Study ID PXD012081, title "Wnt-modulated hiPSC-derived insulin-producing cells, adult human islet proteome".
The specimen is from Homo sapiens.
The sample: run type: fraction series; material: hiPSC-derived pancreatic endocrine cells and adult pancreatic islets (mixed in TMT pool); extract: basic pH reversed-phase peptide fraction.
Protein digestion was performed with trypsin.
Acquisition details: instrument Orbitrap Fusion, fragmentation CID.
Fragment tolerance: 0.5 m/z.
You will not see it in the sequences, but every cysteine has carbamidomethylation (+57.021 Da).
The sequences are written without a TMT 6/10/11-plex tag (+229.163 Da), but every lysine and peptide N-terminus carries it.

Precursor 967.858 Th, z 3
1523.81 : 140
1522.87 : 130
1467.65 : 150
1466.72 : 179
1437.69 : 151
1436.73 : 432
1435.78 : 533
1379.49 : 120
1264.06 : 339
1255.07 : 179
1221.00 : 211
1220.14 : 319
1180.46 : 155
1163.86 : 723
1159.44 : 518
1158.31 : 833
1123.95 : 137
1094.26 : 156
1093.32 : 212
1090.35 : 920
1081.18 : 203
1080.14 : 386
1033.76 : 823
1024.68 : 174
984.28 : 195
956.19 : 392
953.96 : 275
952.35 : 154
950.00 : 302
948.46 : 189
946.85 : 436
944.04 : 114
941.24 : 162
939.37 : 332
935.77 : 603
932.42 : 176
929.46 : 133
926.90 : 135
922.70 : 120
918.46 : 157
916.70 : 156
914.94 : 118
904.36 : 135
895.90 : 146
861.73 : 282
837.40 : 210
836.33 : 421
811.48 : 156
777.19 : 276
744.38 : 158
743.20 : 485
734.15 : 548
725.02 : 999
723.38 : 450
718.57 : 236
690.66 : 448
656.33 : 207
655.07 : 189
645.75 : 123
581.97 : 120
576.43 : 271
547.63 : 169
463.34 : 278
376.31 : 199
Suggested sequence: SMAHSPGPVSQASPGTSSAVLFLSK (confidence 99%)
Mods: only the fixed ones
Calculated mass: 2900.5472 Da
Intensity explained: 68%
Cleavages seen: 12 of 24
Protein match: [F-actin]-monooxygenase MICAL1 (MICAL1, Q8TDZ2)
Residues: 613-637
Organism: Homo sapiens
Residues the ladder does not order: S1-H4, P6-Q11, P14-S18
Peak labels: 376.31 (y(1)), 463.34 (y(2)), 547.63 (b(9)++ or y(8)++), 576.43 (y(3)), 655.07 (b(11)++), 656.33 (b(4)), 690.66 (b(12)++), 718.57 (y(12)++), 723.38 (y(4)), 725.02 (b(13)-H2O++), 734.15 (b(13)++), 743.20 (b(5)), 744.38 (b(5) M+1), 836.33 (y(5)), 837.40 (y(5) M+1), 861.73 (y(15)++ or b(16)++), 895.90 (b(17)-H2O++ or y(16)-H2O++), 918.46 (y(6)-NH3), 935.77 (y(6)), 939.37 (b(18)-H2O++), 948.46 (b(18)++), 984.28 (b(19)++), 1024.68 (b(20)-H2O++), 1033.76 (b(20)++), 1080.14 (y(20)++), 1090.35 (b(21)++), 1123.95 (y(21)++), 1163.86 (b(22)++), 1180.46 (b(10) or y(9)), 1220.14 (b(23)++), 1264.06 (b(24)++), 1379.49 (b(12)), 1435.78 (y(12)), 1436.73 (y(12) M+1), 1466.72 (b(13)), 1467.65 (b(13) M+1), 1522.87 (y(13)), 1523.81 (y(13) M+1)